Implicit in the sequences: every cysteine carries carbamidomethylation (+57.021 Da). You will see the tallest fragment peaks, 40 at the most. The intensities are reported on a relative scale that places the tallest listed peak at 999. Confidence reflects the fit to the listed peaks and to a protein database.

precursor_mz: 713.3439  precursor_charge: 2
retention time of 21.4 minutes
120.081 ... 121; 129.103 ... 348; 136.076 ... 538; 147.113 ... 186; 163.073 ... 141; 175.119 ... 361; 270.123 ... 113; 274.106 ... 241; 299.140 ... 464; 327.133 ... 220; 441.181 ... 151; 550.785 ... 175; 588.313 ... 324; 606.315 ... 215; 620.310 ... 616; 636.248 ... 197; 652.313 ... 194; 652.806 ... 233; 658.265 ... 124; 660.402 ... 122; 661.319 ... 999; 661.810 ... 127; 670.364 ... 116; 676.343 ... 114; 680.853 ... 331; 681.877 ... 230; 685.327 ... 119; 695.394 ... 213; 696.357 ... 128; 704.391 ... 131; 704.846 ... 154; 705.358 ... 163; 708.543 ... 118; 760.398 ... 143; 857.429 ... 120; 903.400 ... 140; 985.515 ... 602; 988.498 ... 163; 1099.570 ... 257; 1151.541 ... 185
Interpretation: YYNPQIAHEYK
Estimated confidence: 90%
Molecular formula: C67H92N16O19 | Calculated mass: 1424.6725 Da | Cleavages seen: 4 of 10 | Neutral mass: 1424.673 Da | Order not shown by the fragments: P4-Q5, I6-Y10
Peak assignments:
120.081 ... 121 "unassigned"; 129.103 ... 348 "y1-H2O"; 136.076 ... 538 "imm Y"; 147.113 ... 186 "y1"; 163.073 ... 141 "unassigned"; 175.119 ... 361 "unassigned"; 270.123 ... 113 "unassigned"; 274.106 ... 241 "unassigned"; 299.140 ... 464 "a2"; 327.133 ... 220 "b2"; 441.181 ... 151 "b3"; 550.785 ... 175 "unassigned"; 588.313 ... 324 "unassigned"; 606.315 ... 215 "unassigned"; 620.310 ... 616 "unassigned"; 636.248 ... 197 "unassigned"; 652.313 ... 194 "unassigned"; 652.806 ... 233 "unassigned"; 658.265 ... 124 "unassigned"; 660.402 ... 122 "unassigned"; 661.319 ... 999 "unassigned"; 661.810 ... 127 "unassigned"; 670.364 ... 116 "unassigned"; 676.343 ... 114 "internal-PQIAHE"; 680.853 ... 331 "unassigned"; 681.877 ... 230 "unassigned"; 685.327 ... 119 "unassigned"; 695.394 ... 213 "unassigned"; 696.357 ... 128 "unassigned"; 704.391 ... 131 "unassigned"; 704.846 ... 154 "unassigned"; 705.358 ... 163 "unassigned"; 708.543 ... 118 "unassigned"; 760.398 ... 143 "y6"; 857.429 ... 120 "unassigned"; 903.400 ... 140 "unassigned"; 985.515 ... 602 "y8"; 988.498 ... 163 "unassigned"; 1099.570 ... 257 "y9"; 1151.541 ... 185 "unassigned"

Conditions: Peptides were produced with trypsin as the protease. The instrument in this experiment was LTQ Orbitrap Elite; ions were fragmented by HCD.